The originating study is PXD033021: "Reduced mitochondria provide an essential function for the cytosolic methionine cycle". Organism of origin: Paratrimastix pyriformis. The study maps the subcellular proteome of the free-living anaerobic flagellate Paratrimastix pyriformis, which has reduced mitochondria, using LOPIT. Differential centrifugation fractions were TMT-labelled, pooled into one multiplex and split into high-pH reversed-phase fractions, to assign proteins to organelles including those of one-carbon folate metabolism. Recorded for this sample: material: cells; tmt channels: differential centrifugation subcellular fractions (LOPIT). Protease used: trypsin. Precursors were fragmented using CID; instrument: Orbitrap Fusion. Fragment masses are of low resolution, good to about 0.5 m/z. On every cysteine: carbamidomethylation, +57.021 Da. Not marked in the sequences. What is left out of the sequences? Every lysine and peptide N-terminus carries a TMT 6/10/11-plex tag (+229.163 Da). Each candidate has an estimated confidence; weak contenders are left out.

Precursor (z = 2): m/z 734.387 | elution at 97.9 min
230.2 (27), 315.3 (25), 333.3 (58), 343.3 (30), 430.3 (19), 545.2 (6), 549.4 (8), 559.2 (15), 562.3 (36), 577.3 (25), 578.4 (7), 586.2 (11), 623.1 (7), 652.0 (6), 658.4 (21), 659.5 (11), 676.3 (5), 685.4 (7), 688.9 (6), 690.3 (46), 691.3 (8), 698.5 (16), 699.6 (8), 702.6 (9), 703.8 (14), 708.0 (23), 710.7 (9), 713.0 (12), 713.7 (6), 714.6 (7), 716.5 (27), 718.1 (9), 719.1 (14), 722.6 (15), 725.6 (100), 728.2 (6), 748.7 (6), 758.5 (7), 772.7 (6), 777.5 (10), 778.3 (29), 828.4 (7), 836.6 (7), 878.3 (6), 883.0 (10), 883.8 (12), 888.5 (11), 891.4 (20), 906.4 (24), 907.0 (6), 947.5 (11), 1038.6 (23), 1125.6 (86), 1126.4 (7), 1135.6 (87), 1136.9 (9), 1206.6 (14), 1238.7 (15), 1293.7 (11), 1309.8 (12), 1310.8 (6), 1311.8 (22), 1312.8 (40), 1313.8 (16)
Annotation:
ion	m/z
y3	333.3
y5	562.3
y7	778.3
y8	891.4
y9	1038.6
y10	1125.6
b1	343.3
b2	430.3
b3	577.3
b4	690.3
b5	777.5
b6	906.4
b8	1135.6
b9	1206.6
b10	1293.7
y5-NH3	545.2
b6-H2O	888.5
a1	315.3
a3	549.4
parent-H2O 2+	725.6
b3 iso1	578.4
y10 iso1	1126.4
Proposed sequence: ISFLSENDASR
ID confidence: confident
Chemical formula: C60[13C]4H103N16[15N]O22 | Matched intensity: 58% | Cleavages seen: 9 of 10 | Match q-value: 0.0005 | Species: Paratrimastix pyriformis | Precursor neutral mass: 1466.759 Da | Cleavage: one end was not made by the enzyme | Stretches of unproven order: N7-D8